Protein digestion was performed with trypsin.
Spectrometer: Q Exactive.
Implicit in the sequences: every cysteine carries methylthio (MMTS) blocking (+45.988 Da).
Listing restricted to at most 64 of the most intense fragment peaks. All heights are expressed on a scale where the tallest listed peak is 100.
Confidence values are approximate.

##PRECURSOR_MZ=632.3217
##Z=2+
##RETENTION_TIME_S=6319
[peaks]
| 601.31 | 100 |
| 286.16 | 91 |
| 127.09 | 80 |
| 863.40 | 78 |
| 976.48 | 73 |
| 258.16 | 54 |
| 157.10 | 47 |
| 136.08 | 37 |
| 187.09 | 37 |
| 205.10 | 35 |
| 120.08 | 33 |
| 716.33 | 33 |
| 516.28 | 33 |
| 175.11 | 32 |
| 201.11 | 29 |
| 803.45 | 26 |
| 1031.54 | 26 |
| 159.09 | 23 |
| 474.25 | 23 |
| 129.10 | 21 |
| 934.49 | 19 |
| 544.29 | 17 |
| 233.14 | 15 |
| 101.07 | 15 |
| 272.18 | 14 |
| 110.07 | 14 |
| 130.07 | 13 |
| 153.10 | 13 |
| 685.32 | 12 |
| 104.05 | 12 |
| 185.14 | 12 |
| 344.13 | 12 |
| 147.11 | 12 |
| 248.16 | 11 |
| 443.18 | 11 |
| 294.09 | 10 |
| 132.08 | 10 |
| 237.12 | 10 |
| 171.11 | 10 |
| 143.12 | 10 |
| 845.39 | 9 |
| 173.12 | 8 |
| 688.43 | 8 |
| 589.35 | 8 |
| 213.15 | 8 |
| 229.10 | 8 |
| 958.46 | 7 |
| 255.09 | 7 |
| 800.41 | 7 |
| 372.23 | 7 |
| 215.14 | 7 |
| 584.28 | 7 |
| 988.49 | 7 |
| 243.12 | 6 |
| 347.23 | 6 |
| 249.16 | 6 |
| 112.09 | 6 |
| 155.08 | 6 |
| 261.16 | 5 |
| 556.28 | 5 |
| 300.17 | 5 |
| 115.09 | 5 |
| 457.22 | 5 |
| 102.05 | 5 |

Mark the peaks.
y1+ +K = 147.11; y2+ +T = 248.16; y3+ +V = 347.23; y5+ +LE = 589.35; y6+ +V = 688.43; y7+ +D = 803.45; y8+ +M = 934.49; y9+ +P = 1031.54; y9++ = 516.28; b4-H2O+ = 443.18; a2+ = 205.10; imm M = 104.05

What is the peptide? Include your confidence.
TMPMDVLEVTK (99%)

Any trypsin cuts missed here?
No, none.

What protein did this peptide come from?
Eukaryotic initiation factor 4A-II (EIF4A2, Q8JFP1), residues 216 to 226.

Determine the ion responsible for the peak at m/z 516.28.
m/z 516.28 represents y9++, namely the last 9 residues (PMDVLEVTK), charge 2+.